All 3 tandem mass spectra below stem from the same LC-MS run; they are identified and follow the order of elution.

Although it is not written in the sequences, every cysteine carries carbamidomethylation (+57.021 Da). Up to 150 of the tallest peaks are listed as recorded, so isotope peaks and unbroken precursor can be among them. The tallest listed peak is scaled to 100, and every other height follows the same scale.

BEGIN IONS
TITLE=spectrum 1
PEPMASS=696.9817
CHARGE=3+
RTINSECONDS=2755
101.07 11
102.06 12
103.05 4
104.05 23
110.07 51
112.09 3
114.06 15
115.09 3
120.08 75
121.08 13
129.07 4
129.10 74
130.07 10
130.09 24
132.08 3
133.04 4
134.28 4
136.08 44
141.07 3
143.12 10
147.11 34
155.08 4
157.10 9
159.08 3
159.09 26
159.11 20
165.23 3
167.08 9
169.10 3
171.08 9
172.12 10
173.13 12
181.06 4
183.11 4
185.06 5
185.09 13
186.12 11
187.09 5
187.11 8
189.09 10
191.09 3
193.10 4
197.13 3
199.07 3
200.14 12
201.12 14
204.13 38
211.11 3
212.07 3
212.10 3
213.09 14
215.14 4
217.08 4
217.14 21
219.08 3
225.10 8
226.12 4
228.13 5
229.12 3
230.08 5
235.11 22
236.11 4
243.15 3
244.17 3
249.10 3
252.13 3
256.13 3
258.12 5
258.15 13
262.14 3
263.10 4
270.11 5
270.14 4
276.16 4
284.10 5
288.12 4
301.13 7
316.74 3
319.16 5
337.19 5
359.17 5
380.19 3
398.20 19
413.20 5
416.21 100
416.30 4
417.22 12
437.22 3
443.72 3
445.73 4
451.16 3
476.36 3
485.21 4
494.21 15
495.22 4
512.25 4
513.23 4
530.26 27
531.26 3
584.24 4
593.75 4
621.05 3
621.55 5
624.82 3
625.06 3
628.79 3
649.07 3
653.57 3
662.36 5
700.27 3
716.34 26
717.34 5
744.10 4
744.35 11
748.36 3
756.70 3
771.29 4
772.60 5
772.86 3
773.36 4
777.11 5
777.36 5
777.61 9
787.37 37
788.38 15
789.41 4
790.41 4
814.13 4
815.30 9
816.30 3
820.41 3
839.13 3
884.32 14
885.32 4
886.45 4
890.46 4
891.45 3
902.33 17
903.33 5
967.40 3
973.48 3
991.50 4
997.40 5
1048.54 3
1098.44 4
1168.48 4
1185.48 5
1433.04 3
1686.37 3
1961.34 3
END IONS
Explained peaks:
y1 +K 147.11
y2 +G 204.13
y3 +D 319.16
y4 +P 416.21
y5 +N 530.26
y6 +W 716.34
y7 +A 787.37
y8 +V 886.45
y8++ 443.72
b2 +MS 219.08
b6 700.27
b7 +D 815.30
b8 +S 902.33
y1-H2O 129.10
y1-NH3 130.09
y2-H2O 186.12
y2-NH3 187.11
y4-H2O 398.20
y5-H2O 512.25
y5-NH3 513.23
b8-H2O 884.32
b9-H2O 997.40
b10-H2O 1098.44
b11-H2O 1185.48
a2 191.09
internal TS-H2O 171.08
internal SL-CO 173.13
internal SL-H2O 183.11
internal PD-CO 185.09
internal TS 189.09
internal LT-H2O 197.13
internal SL 201.12
internal NP 212.10
internal PD 213.09
internal LT 215.14
internal SH 225.10
internal AW 258.12
internal SVA 258.15
internal PDG 270.11
internal WN 301.13
imm Q 101.07
imm E 102.06
imm M 104.05
imm H 110.07
imm W 159.09
y4 isotope 417.22
y5 isotope 531.26
y6 isotope 717.34
y7 isotope 788.38
b7 isotope 816.30
b8-H2O isotope 885.32
b8 isotope 903.33
Interpretation: MSQSHEDSLTSVAWNPDGK
How sure: confident, 99%
Share of listed intensity explained: 56%; Bonds covered: 12 of 18; Protein match: WD repeat-containing protein 26 (Wdr26, Q8C6G8); Location: 421-439

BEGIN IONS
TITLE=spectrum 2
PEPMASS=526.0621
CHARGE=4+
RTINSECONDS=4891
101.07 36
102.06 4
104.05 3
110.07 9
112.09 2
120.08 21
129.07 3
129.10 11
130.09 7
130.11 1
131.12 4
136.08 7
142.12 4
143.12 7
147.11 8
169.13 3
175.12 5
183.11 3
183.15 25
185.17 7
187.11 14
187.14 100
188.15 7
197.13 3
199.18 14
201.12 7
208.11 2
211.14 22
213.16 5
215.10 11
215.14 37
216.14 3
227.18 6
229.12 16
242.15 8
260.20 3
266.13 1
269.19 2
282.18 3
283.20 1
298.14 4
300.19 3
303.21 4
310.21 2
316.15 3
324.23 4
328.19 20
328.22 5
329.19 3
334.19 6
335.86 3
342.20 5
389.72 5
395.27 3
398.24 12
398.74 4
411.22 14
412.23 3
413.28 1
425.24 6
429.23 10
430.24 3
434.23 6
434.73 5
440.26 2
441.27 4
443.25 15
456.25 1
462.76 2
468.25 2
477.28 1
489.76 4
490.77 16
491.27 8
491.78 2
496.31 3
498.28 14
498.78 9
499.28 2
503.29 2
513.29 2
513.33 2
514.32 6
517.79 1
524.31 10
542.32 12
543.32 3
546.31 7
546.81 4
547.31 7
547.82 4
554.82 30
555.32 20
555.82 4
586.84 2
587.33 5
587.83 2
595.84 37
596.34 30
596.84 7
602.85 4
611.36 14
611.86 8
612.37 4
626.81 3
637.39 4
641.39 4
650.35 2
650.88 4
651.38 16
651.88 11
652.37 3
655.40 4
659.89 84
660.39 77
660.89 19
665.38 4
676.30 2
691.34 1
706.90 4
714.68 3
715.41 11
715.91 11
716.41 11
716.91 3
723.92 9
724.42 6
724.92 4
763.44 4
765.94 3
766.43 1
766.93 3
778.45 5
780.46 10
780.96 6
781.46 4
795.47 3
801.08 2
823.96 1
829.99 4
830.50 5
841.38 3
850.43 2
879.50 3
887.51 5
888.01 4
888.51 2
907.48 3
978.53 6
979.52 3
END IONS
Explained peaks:
y1 +K 147.11
y2 +R 303.21
y6 795.47
y6++ 398.24
y7++ +E 462.76
y8++ +A 498.28
y9++ +I 554.82
y10++ +L 611.36
y11++ +P 659.89
y11+++ 440.26
y12++ +Q 723.92
y13++ +L 780.46
y14++ +V 829.99
y15++ +D 887.51
b2 +TL 215.14
b3 +I 328.22
b4 +D 443.25
b5 +V 542.32
b6 +L 655.40
y1-H2O 129.10
y1-NH3 130.09
y4-NH3 513.33
y5-NH3 641.39
y6-NH3 778.45
y6-NH3++ 389.72
y7-NH3 907.48
y8-NH3 978.53
y8-NH3++ 489.76
y9-NH3++ 546.31
y10-NH3++ 602.85
y11-H2O++ 650.88
y11-NH3++ 651.38
y12-NH3++ 715.41
b2-H2O 197.13
b3-H2O 310.21
b4-H2O 425.24
b5-H2O 524.31
b6-H2O 637.39
b7-NH3 766.43
a2 187.14
a5 514.32
internal PL-CO 183.15
internal VL-CO 185.17
internal DV-CO 187.11
internal LI-CO 199.18
internal ID-CO 201.12
internal PL 211.14
internal VL 213.16
internal DV 215.10
internal LI 227.18
internal ID 229.12
internal LQ 242.15
internal HQ 266.13
internal PLI 324.23
internal IDV 328.19
internal LID 342.20
internal PLIA 395.27
internal LIDV 441.27
internal DVLQ 456.25
imm Q 101.07
imm E 102.06
imm H 110.07
imm R-NH3 112.09
y1-H2O isotope 130.11
a2 isotope 188.15
b2 isotope 216.14
internal IDV isotope 329.19
y6++ isotope 398.74
y8++ isotope 498.78
y8++ 2nd isotope 499.28
b5 isotope 543.32
y9-NH3++ isotope 546.81
y9++ isotope 555.32
y9++ 2nd isotope 555.82
y10++ isotope 611.86
y10++ 2nd isotope 612.37
y11-NH3++ isotope 651.88
y11++ isotope 660.39
y11++ 2nd isotope 660.89
y12-NH3++ isotope 715.91
y12-NH3++ 2nd isotope 716.41
y12-NH3++ 3rd isotope 716.91
y12++ isotope 724.42
y12++ 2nd isotope 724.92
y13++ isotope 780.96
y13++ 2nd isotope 781.46
y14++ isotope 830.50
y15++ isotope 888.01
y15++ 2nd isotope 888.51
Interpretation: TLIDVLQPLIAEHQARRK
How sure: confident, 99%
Share of listed intensity explained: 75%; Bonds covered: 13 of 17; Protein match: Tryptophan--tRNA ligase, cytoplasmic (Wars1, P32921); Location: 437-454

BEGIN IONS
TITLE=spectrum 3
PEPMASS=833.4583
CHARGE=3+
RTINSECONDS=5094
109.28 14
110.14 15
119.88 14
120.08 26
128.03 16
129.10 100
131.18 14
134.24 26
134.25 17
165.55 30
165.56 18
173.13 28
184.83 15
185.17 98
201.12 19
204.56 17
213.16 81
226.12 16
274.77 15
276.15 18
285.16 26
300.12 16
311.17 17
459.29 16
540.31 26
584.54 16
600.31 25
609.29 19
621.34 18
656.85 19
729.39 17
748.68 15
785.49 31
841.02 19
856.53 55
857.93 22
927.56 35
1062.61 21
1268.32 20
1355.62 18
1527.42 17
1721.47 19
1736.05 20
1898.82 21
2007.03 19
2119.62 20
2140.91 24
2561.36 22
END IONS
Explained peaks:
y5 459.29
y9 785.49
y10 +A 856.53
y11 +A 927.56
b6 729.39
b11++ 600.31
b12++ +L 656.85
y1-H2O 129.10
Interpretation: TKVERDIGEGNLSTAAAAALAAAAVK
How sure: probable, 90%
Share of listed intensity explained: 25%; Bonds covered: 7 of 25; Protein match: SWI/SNF complex subunit SMARCC2 (Smarcc2, Q6PDG5); Location: 847-872

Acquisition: The analysed material came from Mus musculus. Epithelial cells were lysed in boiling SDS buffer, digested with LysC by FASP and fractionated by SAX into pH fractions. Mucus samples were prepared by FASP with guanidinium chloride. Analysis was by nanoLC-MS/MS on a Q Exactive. Sample conditions: fraction: SAX fraction pH 3. Fragmentation was done with HCD.